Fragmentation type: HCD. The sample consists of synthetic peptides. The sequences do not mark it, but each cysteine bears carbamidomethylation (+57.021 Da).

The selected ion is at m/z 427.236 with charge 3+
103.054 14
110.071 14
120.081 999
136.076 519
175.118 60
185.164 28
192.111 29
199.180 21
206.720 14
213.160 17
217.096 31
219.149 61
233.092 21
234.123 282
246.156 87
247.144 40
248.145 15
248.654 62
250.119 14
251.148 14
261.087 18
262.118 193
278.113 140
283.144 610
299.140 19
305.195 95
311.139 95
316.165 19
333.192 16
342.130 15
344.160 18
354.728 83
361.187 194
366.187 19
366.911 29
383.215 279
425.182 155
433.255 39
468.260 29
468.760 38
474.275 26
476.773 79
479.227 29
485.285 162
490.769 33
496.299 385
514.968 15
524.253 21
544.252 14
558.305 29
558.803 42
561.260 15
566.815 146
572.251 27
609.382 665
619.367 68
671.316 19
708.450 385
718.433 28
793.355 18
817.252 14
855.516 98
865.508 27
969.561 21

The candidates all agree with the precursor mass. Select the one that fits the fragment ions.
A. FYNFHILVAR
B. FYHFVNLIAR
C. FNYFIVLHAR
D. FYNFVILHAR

Candidate D, FYNFVILHAR.

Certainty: 99%
Peak assignments: immonium H (110.071), immonium F (120.081), immonium Y (136.076), y1 (175.118), internal-VI-CO (185.164), y3²⁺ (192.111), internal-VI (213.160), internal-FV-CO (219.149), internal-NF-CO (234.123), y2 (246.156), internal-FV (247.144), y4²⁺ (248.654), internal-YN-CO (250.119), internal-LH (251.148), internal-NF (262.118), internal-YN (278.113), a2 (283.144), y5²⁺ (305.195), b2 (311.139), y6²⁺ (354.728), internal-NFV (361.187), y3-NH3 (366.187), y3 (383.215), b3 (425.182), y8-NH3²⁺ (476.773), y8²⁺ (485.285), y4 (496.299), internal-YNFV (524.253), a4 (544.252), y9-NH3²⁺ (558.305), y9²⁺ (566.815), b4 (572.251), y5 (609.382), b5 (671.316), y6 (708.450), y7 (855.516), y8 (969.561)